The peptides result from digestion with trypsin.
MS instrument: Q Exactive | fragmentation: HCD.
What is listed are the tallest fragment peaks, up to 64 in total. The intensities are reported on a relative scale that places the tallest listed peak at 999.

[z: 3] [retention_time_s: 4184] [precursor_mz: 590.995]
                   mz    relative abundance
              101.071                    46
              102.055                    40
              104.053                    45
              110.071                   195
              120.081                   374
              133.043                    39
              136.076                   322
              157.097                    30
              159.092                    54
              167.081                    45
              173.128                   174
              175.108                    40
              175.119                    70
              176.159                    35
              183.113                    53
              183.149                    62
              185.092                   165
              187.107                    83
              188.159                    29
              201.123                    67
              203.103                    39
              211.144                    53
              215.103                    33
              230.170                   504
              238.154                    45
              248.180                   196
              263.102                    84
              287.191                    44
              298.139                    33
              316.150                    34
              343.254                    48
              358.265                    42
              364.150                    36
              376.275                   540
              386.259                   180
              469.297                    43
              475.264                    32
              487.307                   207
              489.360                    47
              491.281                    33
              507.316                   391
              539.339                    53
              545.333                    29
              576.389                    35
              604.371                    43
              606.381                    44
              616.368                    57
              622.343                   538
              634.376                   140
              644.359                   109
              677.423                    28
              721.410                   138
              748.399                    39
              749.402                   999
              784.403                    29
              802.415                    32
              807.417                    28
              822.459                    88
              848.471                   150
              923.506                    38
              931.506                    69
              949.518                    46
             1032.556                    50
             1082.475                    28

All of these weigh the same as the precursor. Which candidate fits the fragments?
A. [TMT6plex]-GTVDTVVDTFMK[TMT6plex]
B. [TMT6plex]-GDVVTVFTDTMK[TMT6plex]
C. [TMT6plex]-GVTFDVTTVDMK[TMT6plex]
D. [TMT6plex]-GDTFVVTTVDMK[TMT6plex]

C
Matched b and y fragment ions: 4 for A, 3 for B, 13 for C and 10 for D.

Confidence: 0.99
Peak annotations: b5 at 749.402, y1 at 376.275, y3 at 622.343, intact tag at 230.170, y2 at 507.316, imm(F) at 120.081, b3 at 487.307, b2 at 386.259, internal-VT-CO at 173.128, internal-TT-H2O at 185.092, b6 at 848.471, b4 at 634.376, y4 at 721.410, y5 at 822.459, internal-FD at 263.102, internal-DV-CO at 187.107, b7-H2O at 931.506, internal-VT at 201.123, b4-H2O at 616.368, internal-VT-H2O at 183.113, b8-H2O at 1032.556, b7 at 949.518, imm(M) at 104.053, a4 at 606.381, b1 at 287.191, b3-H2O at 469.297, a2 at 358.265, internal-TT-CO at 175.108, internal-TT at 203.103, y6 at 923.506, internal-TFD at 364.150, internal-DVT at 316.150, internal-DVT-H2O at 298.139, internal-DV at 215.103